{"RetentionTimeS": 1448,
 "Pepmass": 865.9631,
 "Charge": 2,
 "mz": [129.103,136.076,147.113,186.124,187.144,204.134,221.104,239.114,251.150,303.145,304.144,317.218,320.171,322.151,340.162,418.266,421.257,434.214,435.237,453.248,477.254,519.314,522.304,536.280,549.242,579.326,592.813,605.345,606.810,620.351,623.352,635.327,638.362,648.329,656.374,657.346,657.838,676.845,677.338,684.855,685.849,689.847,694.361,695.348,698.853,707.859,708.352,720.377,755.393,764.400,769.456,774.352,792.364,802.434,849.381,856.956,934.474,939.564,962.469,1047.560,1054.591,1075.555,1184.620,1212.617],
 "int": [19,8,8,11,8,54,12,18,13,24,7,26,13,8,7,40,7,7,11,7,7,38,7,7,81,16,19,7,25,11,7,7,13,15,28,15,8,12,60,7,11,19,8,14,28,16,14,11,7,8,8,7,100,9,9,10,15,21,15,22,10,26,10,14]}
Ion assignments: y1-H2O+ = 129.103 | Imm-Y = 136.076 | y1+ = 147.113 | y2-H2O+ = 186.124 | y2+ = 204.134 | internal-HT-H2O = 221.104 | internal-HT = 239.114 | internal-IH = 251.150 | b2-NH3+ = 303.145 | y3+ = 317.218 | b2+ = 320.171 | internal-HTT-H2O = 322.151 | internal-HTT = 340.162 | y4+ = 418.266 | internal-GIIH = 421.257 | b3+ = 434.214 | internal-IHTT = 453.248 | y5+ = 519.314 | b4+ = 549.242 | b10++ = 606.810 | y6-H2O+ = 638.362 | b11-H2O++ = 648.329 | y6+ = 656.374 | b5+ = 677.338 | b12-H2O++ = 698.853 | b12++ = 707.859 | b13-H2O++ = 755.393 | b13++ = 764.400 | y7+ = 769.456 | b6-H2O+ = 774.352 | b6+ = 792.364 | b7+ = 849.381 | precursor-H2O++ = 856.956 | a8+ = 934.474 | y9+ = 939.564 | b8+ = 962.469 | a9+ = 1047.560 | y10+ = 1054.591 | b9+ = 1075.555 | a10+ = 1184.620 | b10+ = 1212.617
Candidate: YRNDKN(+0.98)GIIHTTIGK
How sure: 99%
Alternatives: none close
Molecular formula: C75H123N23O24
Monoisotopic mass: 1729.9111 Da
Error: +0.3 ppm
Bond coverage: 13 of 14
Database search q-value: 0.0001
Protein match: Large ribosomal subunit protein uL1 (rplA, B4EYV2)
Position in protein: 163-177
Protein's organism: Proteus mirabilis
Neutral mass: 1729.912 Da

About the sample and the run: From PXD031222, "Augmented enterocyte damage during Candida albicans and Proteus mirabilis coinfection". The study covers Candida albicans and Proteus mirabilis HI4320. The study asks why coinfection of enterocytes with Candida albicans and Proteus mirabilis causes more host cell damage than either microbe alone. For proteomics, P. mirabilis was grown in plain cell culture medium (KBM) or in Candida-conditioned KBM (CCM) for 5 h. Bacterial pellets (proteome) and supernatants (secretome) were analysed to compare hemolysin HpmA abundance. Recorded for this sample: strain: HI4320; medium: KBM cell culture medium; treatment: none (unconditioned medium); time: 5 h. The protein sample was treated with trypsin for digestion. The instrument used was Q Exactive HF.